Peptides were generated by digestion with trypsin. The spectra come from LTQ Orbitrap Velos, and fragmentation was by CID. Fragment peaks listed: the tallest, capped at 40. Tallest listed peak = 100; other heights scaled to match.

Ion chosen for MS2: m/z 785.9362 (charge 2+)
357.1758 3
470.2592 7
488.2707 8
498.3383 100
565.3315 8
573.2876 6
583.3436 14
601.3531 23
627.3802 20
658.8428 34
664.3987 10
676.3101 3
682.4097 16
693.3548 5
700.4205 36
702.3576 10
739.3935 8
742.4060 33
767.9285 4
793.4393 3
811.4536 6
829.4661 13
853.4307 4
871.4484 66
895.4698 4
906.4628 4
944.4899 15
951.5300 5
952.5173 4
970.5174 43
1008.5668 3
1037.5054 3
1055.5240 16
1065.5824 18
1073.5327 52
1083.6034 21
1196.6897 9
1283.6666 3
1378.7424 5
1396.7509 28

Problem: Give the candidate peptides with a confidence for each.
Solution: SSSILLVEDEPLIR
Posterior probability: 0.99

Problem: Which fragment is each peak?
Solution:
| m/z | ion |
|---|---|
| 357.18 | b4-H2O |
| 470.26 | b5-H2O |
| 488.27 | b5 |
| 498.34 | y4 |
| 583.34 | b6-H2O |
| 601.35 | b6 |
| 627.38 | y5 |
| 682.41 | b7-H2O |
| 700.42 | b7 |
| 742.41 | y6 |
| 811.45 | b8-H2O |
| 829.47 | b8 |
| 853.43 | y7-H2O |
| 871.45 | y7 |
| 944.49 | b9 |
| 970.52 | y8 |
| 1055.52 | b10-H2O |
| 1065.58 | y9-H2O |
| 1073.53 | b10 |
| 1083.60 | y9 |
| 1196.69 | y10 |
| 1283.67 | b12 |
| 1378.74 | b13-H2O |
| 1396.75 | b13 |

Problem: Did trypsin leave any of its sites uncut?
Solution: None were missed.

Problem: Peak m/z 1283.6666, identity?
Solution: At m/z 1283.6666: b12, corresponding to the first 12 residues (SSSILLVEDEPL), charge 1+.

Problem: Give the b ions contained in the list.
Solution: b5, b6, b7, b8, b9, b10, b12 and b13.

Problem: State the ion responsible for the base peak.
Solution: For m/z 498.3383, the assignment is y4: the last 4 residues (PLIR), charge 1+.